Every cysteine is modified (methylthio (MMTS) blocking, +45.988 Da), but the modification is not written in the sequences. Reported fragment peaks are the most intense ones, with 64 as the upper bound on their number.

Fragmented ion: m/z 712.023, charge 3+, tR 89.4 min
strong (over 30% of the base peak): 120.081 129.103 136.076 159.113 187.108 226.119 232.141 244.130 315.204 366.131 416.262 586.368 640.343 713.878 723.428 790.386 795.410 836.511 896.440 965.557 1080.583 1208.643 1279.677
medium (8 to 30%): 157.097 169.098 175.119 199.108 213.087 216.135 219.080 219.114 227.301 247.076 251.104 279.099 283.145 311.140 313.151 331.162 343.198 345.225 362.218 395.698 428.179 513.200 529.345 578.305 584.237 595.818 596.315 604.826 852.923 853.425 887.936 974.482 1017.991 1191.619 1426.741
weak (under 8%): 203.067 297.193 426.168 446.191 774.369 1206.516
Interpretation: VSGVSDYFAQDELHGLAIGR (0.99)
Modifications: none | Chemical formula: C94H144N26O31 | Monoisotopic mass: 2133.0491 Da | Explained intensity: 89% | Termini: one end was not made by the enzyme
Interpreted peaks:
120.081: F immonium
129.103: internal GV-CO
136.076: Y immonium
157.097: internal GV
159.113: a2
169.098: b2-H2O
175.119: y1
187.108: b2
203.067: internal SD
216.135: a3
219.114: internal FA
226.119: b3-H2O
232.141: y2
244.130: b3
251.104: internal DY-CO
279.099: internal DY
283.145: internal YF-CO
311.140: internal YF
315.204: a4
331.162: internal SGVS
343.198: b4
345.225: y3
362.218: y7^2
366.131: internal SDY
416.262: y4
426.168: internal DYF
513.200: internal SDYF
529.345: y5
586.368: y6
595.818: y11-H2O^2
596.315: y11-NH3^2
604.826: y11^2
640.343: y12^2
713.878: y13^2
723.428: y7
795.410: y14^2
836.511: y8
852.923: y15^2
853.425: y15^2 isotope
896.440: y16^2
965.557: y9
974.482: y18^2
1017.991: y19^2
1080.583: y10
1191.619: y11-NH3
1208.643: y11
1279.677: y12
1426.741: y13

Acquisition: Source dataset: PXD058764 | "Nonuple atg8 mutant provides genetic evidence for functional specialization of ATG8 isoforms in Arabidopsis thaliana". Species: Arabidopsis thaliana. Sample conditions: strain: Col-0; material: seedlings, 7-day-old; extract: streptavidin pull-down of biotinylated proteins, on-bead trypsin digest. The proteins were cleaved with trypsin. Data were collected with HCD fragmentation on Orbitrap Exploris 480.